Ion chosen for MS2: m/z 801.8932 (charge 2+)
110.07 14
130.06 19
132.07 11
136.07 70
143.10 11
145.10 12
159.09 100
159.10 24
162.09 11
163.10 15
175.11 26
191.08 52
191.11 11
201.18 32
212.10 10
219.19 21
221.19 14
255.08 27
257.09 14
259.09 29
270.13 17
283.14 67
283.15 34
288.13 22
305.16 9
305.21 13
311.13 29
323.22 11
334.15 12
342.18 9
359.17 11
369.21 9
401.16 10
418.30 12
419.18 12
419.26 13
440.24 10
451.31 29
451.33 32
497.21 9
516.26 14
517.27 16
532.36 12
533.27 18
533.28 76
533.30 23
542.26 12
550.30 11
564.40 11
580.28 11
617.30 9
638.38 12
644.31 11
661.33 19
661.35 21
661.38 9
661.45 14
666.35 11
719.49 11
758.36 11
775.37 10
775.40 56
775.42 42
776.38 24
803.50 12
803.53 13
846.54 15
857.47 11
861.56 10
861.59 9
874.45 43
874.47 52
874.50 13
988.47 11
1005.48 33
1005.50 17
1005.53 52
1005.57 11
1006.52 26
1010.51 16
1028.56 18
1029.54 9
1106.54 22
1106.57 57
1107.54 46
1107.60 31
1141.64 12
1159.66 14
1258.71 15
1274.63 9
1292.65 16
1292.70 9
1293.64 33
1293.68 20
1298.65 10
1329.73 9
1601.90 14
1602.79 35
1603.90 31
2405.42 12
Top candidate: YFWTMVNQPNFR (0.99)
PTMs: none | Mass error: +16.8 ppm | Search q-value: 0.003 | Residues whose order the peaks leave open: Y1-F2, P9-R12
Interpreted peaks: 533.28 [y4], 661.33 [y5], 775.40 [y6], 874.45 [y7], 1005.50 [y8], 1106.54 [y9], 311.13 [b2], 497.21 [b3], 305.16 [y2-NH3], 516.26 [y4-NH3], 644.31 [y5-NH3], 758.36 [y6-NH3], 988.47 [y8-NH3], 1274.63 [y10-H2O]

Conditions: The origin of the sample is Arachis hypogaea. Recorded for this sample: run type: fraction series; material: shell; extract: high-pH reversed-phase peptide fraction; itraq channels: mixed treatment conditions. Digestion of the proteins employed trypsin. The mass spectrometer was TripleTOF 5600.